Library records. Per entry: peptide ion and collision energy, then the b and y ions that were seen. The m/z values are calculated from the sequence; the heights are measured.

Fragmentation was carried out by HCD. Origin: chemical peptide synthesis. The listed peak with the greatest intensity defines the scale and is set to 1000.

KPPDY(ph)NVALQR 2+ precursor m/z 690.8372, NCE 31
  {175.119, 40} y1
  {226.155, 100} b2
  {303.178, 30} y2
  {416.262, 30} y3
  {438.235, 20} b4
  {487.299, 40} y4
  {578.263, 290} y9 2+
  {626.790, 1000} y10 2+
  {700.410, 20} y6
  {943.440, 70} y7
  {965.413, 20} b8
  {1058.467, 60} y8
  {1078.497, 20} b9
  {1155.519, 350} y9
  {1252.572, 50} y10

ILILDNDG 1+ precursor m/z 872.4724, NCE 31
  {227.175, 1000} b2
  {305.109, 100} y3
  {340.259, 430} b3
  {420.136, 70} y4
  {533.220, 60} y5
  {568.370, 40} b5
  {646.304, 50} y6

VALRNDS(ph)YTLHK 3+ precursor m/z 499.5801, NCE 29
  {147.113, 320} y1
  {171.113, 590} b2
  {284.172, 420} y2
  {331.187, 80} y5 2+
  {397.256, 140} y3
  {498.303, 270} y4
  {607.284, 90} b10 2+
  {661.367, 90} y5
  {663.814, 660} y10 2+
  {669.368, 70} b6
  {699.332, 1000} y11 2+
  {828.365, 50} y6